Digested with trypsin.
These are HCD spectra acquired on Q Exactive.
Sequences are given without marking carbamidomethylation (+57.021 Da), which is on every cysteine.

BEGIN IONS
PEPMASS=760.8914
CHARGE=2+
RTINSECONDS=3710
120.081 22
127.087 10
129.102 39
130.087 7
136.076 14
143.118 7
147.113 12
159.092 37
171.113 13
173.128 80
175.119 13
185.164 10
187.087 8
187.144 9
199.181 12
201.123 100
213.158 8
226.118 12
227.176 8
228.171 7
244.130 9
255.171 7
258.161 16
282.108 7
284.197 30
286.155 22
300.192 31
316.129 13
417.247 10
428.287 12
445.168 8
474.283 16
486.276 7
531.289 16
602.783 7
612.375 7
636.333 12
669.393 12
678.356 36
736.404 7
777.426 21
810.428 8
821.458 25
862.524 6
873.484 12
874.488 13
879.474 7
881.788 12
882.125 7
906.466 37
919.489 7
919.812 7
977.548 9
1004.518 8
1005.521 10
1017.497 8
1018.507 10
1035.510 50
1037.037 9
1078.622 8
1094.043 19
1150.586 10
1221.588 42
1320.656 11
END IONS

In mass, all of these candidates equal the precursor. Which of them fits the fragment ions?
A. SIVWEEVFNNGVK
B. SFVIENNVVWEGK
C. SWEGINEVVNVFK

A fits best.

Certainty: 99%
Marked peaks: 120.08 is imm(F); 129.10 is y(1)-H2O; 130.09 is y(1)-NH3; 147.11 is y(1); 159.09 is imm(W); 173.13 is a(2); 185.16 is internal IV-CO; 201.12 is b(2); 213.16 is internal IV; 228.17 is y(2)-H2O; 258.16 is internal VW-CO; 286.16 is internal VW; 300.19 is b(3); 316.13 is internal WE; 417.25 is y(4); 445.17 is internal WEE; 486.28 is b(4); 531.29 is y(5); 602.78 is y(10)-NH3++; 678.36 is y(6); 777.43 is y(7); 906.47 is y(8); 1017.50 is y(9)-H2O; 1018.51 is y(9)-H2O M+1; 1035.51 is y(9); 1221.59 is y(10); 1320.66 is y(11)